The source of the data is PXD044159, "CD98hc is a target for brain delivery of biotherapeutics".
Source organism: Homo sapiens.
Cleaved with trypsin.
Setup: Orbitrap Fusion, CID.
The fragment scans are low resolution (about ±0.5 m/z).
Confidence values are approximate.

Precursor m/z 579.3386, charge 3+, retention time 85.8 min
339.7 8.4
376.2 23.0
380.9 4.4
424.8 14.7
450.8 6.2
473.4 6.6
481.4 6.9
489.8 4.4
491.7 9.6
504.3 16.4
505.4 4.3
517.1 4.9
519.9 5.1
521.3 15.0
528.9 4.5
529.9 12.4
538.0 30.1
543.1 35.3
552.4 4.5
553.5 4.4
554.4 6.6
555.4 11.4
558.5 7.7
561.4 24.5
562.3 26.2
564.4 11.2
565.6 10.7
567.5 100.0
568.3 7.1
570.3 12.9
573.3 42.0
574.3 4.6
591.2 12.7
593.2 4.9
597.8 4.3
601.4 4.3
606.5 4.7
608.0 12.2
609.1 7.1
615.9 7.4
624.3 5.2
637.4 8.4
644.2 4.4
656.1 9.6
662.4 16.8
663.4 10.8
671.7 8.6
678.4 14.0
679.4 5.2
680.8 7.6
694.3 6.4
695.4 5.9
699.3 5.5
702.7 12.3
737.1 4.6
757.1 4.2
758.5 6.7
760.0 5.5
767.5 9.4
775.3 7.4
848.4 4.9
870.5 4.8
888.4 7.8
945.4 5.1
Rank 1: TTTTTGVLLGISSQK(tmt) (99%)
Mods: a TMT 6/10/11-plex tag on K15 | Calculated mass: 1734.9930 Da | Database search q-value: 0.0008 | Protein's organism: Homo sapiens
Fragment matches: y8++ 538.0, y1+ 376.2, b7+ 662.4, y2+ 504.3, y6++ 424.8, y4+ 678.4, y3+ 591.2, b11++ 529.9, b13-H2O++ 608.0, b12-H2O++ 564.4, y13++ 767.5, y4++ 339.7, b9+ 888.4, b14++ 680.8, b8+ 775.3, y10++ 615.9, y7++ 481.4, y4+ isotope 679.4, b10+ 945.4, y6+ 848.4, b9-H2O+ 870.5, b7-H2O+ 644.2, y2+ isotope 505.4